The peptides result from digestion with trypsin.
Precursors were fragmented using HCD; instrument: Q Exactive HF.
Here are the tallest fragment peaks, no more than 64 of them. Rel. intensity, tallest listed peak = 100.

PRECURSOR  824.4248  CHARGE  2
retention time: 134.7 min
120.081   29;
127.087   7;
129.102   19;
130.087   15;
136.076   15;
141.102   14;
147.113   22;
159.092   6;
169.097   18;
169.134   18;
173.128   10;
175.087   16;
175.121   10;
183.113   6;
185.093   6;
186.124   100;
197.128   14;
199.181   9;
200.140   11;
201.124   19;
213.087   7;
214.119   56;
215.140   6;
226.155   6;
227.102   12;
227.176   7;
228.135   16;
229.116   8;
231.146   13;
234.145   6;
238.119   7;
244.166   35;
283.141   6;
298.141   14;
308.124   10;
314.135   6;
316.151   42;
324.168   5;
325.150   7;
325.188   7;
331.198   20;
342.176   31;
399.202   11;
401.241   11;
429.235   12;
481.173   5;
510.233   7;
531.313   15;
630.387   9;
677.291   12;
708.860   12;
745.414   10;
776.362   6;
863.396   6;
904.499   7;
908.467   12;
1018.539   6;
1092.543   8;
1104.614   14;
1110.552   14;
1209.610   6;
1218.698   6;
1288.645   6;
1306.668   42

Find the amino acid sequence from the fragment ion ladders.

The uncharged mass of the precursor at m/z 824.4248 (2+) is 1646.835 Da.

y series, C-terminal residue first, counted from water plus a proton (19.018):
y1 147.113: +128.095 = K
y2 244.166: +97.053 = P
y3 331.198: +87.032 = S
y5 531.313: +200.115 = a gap that may be L/I + S, or T + V (this step gives no order)
y6 630.387: +99.074 = V
y7 745.414: +115.027 = D
y8 908.467: +163.053 = Y
y? 1110.552: +202.085 = a gap that may be A + M, or T + T (this step gives no order)
y? 1209.610: +99.058 = V
y? 1306.668: +97.058 = P
Difference between MH+ and the last y ion: 341.17 = a gap that this step does not resolve

b series | from N-terminus | start H+ (1.007):
b2 214.119: +213.112 = a gap that may be G + R, or N + V (this step gives no order)
b3 342.176: +128.057 = Q

From these steps alone: {213.112}QPV{202.085}YDV{200.115}SPK.

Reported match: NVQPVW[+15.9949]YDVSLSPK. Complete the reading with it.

NV accounts for the 213.112 gap (calc. 213.111).
W[+15.9949] accounts for the 202.085 gap (calc. 202.074).
SL accounts for the 200.115 gap (calc. 200.116).
Total: 1646.830 Da calculated, 1646.835 Da from the precursor.

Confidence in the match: fairly high
Identified fragments: 129.10 -> y1-18 | 130.09 -> y1-17 | 136.08 -> imm. Y | 147.11 -> y1 | 159.09 -> imm. W | 169.13 -> int. PV-28 | 173.13 -> int. SL-28 | 183.11 -> int. SL-18 | 185.09 -> int. SP | 186.12 -> a2 | 197.13 -> int. PV | 200.14 -> int. VQ-28 | 201.12 -> int. SL | 214.12 -> b2 | 226.16 -> y2-18 | 228.14 -> int. VQ | 244.17 -> y2 | 324.17 -> b3-18 | 325.15 -> b3-17 | 325.19 -> int. VQP | 331.20 -> y3 | 342.18 -> b3 | 399.20 -> int. PVW[+15.9949] | 481.17 -> int. W[+15.9949]YD | 531.31 -> y5 | 630.39 -> y6 | 677.29 -> int. PVW[+15.9949]YD | 708.86 -> y12-18^2+ | 745.41 -> y7 | 776.36 -> int. PVW[+15.9949]YDV | 908.47 -> y8 | 1092.54 -> y9-18 | 1110.55 -> y9 | 1209.61 -> y10 | 1288.65 -> y11-18 | 1306.67 -> y11